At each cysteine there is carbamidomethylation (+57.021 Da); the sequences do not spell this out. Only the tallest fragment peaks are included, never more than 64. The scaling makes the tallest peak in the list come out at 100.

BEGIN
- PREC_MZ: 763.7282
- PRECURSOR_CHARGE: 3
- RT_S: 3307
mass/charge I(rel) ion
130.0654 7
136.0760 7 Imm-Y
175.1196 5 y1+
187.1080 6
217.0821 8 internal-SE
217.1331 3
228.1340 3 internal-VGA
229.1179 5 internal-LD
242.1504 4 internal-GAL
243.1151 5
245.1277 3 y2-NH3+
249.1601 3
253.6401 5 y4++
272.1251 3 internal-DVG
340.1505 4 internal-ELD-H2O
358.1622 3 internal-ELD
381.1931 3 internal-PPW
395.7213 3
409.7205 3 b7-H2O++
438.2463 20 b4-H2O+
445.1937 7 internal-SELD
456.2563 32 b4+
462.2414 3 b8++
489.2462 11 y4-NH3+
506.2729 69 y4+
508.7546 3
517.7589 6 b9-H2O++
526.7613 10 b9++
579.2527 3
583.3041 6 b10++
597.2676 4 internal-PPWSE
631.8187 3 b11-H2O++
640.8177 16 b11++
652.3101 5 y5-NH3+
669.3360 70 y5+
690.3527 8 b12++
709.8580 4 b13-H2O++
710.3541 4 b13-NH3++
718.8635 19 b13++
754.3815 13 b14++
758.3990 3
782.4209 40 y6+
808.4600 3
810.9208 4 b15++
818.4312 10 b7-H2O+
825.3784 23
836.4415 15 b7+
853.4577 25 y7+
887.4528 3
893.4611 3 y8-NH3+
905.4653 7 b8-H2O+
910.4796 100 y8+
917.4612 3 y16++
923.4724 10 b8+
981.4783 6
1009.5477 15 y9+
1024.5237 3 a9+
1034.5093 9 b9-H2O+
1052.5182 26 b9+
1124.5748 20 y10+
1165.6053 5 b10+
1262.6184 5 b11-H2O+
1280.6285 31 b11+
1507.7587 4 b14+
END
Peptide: EGLRPPWSELDVGALYPFSR
Posterior probability: 99%
Next best: none found
Chemical formula: C106H157N27O30 | Calculated mass: 2288.1590 Da | Precursor mass error: +1.7 ppm | Backbone bonds with an ion: 12 of 19 | Measured neutral mass: 2288.163 Da | Residues the ladder does not order: E1-R4, P5-W7, P17-S19

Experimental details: Sample conditions: run type: standard. Fragmentation method: HCD. Sample: chemically synthesised peptides.